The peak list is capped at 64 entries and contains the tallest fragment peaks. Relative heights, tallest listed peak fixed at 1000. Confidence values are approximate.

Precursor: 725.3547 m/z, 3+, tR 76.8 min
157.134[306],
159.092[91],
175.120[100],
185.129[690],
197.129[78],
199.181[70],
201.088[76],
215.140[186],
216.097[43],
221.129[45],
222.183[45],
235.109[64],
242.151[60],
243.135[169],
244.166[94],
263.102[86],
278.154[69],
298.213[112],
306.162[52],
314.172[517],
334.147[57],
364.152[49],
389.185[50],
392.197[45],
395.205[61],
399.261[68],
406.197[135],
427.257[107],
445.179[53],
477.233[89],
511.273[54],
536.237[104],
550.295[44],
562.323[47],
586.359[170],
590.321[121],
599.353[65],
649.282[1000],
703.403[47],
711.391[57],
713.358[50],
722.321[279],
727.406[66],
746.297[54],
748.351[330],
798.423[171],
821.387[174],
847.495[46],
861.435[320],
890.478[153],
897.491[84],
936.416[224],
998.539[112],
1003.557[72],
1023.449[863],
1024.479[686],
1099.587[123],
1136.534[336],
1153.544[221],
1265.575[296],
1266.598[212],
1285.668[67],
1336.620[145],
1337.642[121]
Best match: FDTFSQYWTTVSSLHQAR
Confidence: fairly confident, 90%
Elemental formula: C99H140N26O30 | Monoisotopic mass: 2173.0229 Da | Matched intensity: 10% | Backbone bonds with an ion: 10 of 17 | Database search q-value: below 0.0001 | Source protein: Actin-binding protein IPP (IPP, Q9Y573) | Position in protein: 316-333 | Order not shown by the fragments: F1-D2, F4-Y7, S13-L14, H15-A17
Ion assignments:
- 798.42: y7
- 1099.59: y10
- 998.54: y9
- 175.12: y1
- 159.09: imm(W)
- 263.10: b2
- 897.49: y8
- 1285.67: y11
- 235.11: a2
- 711.39: y6
- 511.27: y4
- 364.15: b3
- 550.30: y10^2
Likely also present: LALEYIVPC(cam)MNK/2 at m/z 725.88, with b2 185.13, b3 298.21, y3 392.20, b4 427.26, b5 590.32, y5 649.28, b6 703.40, y6 748.35, y7 861.44, y9 1153.54

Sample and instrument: Organism(s): Homo sapiens. Experimental condition: strain: HEK293T; material: cells; genotype: overexpression of Flag-tagged human RIPK1; treatment: anti-Flag pull-down of Flag-RIPK1; extract: anti-Flag immunoprecipitate, in-gel tryptic digest. Protease for the digest: trypsin. Tandem mass spectra were obtained on Orbitrap Fusion by means of HCD fragmentation.